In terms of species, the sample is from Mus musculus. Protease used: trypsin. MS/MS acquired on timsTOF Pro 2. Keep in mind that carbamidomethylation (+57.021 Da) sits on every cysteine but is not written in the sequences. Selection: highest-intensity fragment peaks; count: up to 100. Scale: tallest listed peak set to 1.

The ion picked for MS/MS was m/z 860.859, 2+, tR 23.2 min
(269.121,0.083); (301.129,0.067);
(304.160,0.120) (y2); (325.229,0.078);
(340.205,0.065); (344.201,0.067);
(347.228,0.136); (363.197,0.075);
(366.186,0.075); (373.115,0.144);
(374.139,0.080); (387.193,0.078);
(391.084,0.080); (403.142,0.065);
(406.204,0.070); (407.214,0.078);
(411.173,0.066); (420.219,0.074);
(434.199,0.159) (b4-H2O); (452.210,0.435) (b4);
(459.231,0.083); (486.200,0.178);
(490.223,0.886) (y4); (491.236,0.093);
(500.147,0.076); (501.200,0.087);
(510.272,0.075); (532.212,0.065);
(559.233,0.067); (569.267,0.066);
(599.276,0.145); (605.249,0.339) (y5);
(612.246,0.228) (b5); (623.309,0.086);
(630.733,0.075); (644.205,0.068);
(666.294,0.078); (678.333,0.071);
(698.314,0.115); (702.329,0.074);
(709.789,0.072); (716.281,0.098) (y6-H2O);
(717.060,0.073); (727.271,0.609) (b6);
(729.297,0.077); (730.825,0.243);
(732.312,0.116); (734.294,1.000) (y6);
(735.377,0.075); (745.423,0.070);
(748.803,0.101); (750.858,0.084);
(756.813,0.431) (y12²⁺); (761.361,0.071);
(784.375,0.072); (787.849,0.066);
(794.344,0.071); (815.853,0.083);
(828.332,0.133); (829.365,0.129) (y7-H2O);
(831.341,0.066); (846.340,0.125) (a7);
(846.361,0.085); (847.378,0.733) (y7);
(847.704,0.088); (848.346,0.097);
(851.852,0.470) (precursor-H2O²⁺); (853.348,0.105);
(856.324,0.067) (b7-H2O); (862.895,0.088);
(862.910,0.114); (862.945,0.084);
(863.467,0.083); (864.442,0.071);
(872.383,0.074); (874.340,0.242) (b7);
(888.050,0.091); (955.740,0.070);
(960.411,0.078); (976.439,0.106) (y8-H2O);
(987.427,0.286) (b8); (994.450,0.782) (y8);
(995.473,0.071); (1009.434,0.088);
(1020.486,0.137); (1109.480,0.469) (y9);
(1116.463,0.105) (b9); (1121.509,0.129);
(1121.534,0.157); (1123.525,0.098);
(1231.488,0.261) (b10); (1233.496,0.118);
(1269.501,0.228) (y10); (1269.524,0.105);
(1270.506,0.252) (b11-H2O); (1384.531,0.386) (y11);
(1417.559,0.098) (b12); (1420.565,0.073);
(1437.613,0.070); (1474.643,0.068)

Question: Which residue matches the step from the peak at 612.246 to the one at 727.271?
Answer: The spacing of 115.025 matches aspartate (D), whose residue mass is 115.027.

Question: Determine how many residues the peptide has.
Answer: 14 residues long.

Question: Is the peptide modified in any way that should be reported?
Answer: Yes. Modification list: cyclisation to pyroglutamate on the N-terminus.

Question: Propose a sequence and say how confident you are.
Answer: (-17.03)-QPKDCDFLEDGEER
Confidence in the match: firm
Not ruled out: nothing close

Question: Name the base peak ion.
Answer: For m/z 734.294, the assignment is y6: the last 6 residues (EDGEER), charge 1+.

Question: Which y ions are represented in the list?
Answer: y2, y4, y5, y6, y7, y8, y9, y10, y11 and y12.

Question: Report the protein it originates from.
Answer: Neutrophilic granule protein (Ngp, O08692), residues 83 to 96.